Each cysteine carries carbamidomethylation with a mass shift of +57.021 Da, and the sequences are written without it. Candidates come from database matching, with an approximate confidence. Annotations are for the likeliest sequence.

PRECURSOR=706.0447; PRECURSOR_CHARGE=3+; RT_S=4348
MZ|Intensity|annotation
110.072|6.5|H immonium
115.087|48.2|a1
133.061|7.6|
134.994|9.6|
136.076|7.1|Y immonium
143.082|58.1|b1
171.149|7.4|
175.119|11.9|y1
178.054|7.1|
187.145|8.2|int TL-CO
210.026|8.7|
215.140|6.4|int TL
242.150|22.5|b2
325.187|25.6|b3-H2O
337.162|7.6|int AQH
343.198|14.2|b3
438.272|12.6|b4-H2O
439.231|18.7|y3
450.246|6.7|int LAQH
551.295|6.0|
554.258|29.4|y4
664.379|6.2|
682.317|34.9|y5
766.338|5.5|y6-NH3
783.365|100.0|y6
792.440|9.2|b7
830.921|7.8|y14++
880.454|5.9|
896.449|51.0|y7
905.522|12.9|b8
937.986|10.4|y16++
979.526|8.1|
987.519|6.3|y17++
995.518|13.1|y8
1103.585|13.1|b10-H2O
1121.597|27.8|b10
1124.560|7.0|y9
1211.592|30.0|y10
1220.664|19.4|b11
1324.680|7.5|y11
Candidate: (carb)-VVTLAQHISEVITQDYTR
Certainty: 0.99
Error: +7.7 ppm
Explained intensity: 91%
Cleavages seen: 14 of 17
Stretches of unproven order: A5-H7, Y16-T17

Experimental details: Material from Homo sapiens was analysed. The sample: strain: U2OS; material: cells; method: Q Exactive HF; fraction: F3. The protein sample was treated with trypsin for digestion. The spectra were recorded with HCD fragmentation.